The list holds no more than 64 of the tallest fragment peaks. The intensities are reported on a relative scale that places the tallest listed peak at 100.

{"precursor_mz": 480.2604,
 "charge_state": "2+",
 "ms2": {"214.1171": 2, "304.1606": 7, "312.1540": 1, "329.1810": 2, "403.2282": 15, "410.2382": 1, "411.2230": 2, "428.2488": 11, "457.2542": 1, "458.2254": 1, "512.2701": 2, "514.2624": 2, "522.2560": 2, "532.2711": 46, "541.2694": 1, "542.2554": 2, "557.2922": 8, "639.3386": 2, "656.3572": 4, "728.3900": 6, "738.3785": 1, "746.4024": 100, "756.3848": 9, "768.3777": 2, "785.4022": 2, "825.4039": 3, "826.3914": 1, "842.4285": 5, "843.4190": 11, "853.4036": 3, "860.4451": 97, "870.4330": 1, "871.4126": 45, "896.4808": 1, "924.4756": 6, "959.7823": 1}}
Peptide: VNK[hydroxyisobutyryl]EVER (prob. 0.90)
Modified residues: hydroxyisobutyrylation on K3; Molecular formula: C40H70N12O15; Calculated monoisotopic mass: 958.5084 Da; Error: -2.2 ppm; Cleavages seen: 6 of 6; Protein: Glutamine amidotransferase-like class 1 domain-containing protein 3, mitochondrial (Gatd3, Q9D172); Protein's organism: Mus musculus; Neutral mass: 958.506 Da
Matched peaks:
ion	m/z
b(2)	214.1171
y(2)	304.1606
int(NK[hydroxyisobutyryl])	329.1810
y(3)	403.2282
b(3)-H2O	410.2382
b(3)-NH3	411.2230
b(3)	428.2488
int(NK[hydroxyisobutyryl]E)	458.2254
y(4)-H2O	514.2624
y(4)	532.2711
b(4)	557.2922
b(5)-NH3	639.3386
b(5)	656.3572
y(5)-H2O	728.3900
y(5)	746.4024
b(6)-NH3	768.3777
b(6)	785.4022
y(6)-H2O	842.4285
y(6)-NH3	843.4190
y(6)	860.4451

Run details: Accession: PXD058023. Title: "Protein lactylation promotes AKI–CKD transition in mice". Taxon: Mus musculus. Sample conditions: material: kidney. Digestion was done with trypsin. Spectrometer: timsTOF Pro. Fragments with a clear isotope pattern were recalculated as singly charged ions.